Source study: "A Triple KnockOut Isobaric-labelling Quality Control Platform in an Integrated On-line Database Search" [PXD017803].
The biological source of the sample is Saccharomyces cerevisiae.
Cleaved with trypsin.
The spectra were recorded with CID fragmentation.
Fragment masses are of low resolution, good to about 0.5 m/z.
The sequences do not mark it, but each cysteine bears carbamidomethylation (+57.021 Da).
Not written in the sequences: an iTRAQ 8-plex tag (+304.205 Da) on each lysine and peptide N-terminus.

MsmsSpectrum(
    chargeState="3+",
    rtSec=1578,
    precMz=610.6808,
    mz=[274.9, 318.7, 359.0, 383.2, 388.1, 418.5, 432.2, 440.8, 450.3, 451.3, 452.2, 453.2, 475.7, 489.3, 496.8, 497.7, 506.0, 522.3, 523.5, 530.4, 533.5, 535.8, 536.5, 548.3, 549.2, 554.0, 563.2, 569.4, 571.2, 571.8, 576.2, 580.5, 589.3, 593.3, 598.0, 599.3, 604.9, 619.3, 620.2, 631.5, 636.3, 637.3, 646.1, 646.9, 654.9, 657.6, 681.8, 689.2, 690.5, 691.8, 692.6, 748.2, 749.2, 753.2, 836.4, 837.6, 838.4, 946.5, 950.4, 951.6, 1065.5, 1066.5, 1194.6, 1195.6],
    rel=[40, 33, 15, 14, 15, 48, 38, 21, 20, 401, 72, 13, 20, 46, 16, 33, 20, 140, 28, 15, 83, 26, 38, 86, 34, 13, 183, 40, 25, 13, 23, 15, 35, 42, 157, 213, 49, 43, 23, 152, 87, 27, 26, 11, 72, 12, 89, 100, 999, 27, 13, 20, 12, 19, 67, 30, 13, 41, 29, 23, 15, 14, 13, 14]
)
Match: LGTIFNDENAK (prob. 0.99)
Mods: only the fixed ones
Calculated mass: 1829.0144 Da
Species: Saccharomyces cerevisiae
Residues whose order the peaks leave open: L1-T3
Fragment ions: 318.7 is y3^2+; 440.8 is y5^2+; 451.3 is y1; 452.2 is y1 isotope; 475.7 is b6^2+; 497.7 is y6^2+; 522.3 is y2; 533.5 is b7^2+; 548.3 is a3; 563.2 is y7-17^2+; 571.2 is y7^2+; 576.2 is b3; 598.0 is b8^2+; 636.3 is y3; 637.3 is y3 isotope; 654.9 is b9^2+; 681.8 is b10-18^2+ or b10-17^2+; 689.2 is b4; 690.5 is b10^2+; 836.4 is b5; 837.6 is b5 isotope; 950.4 is b6; 1194.6 is b8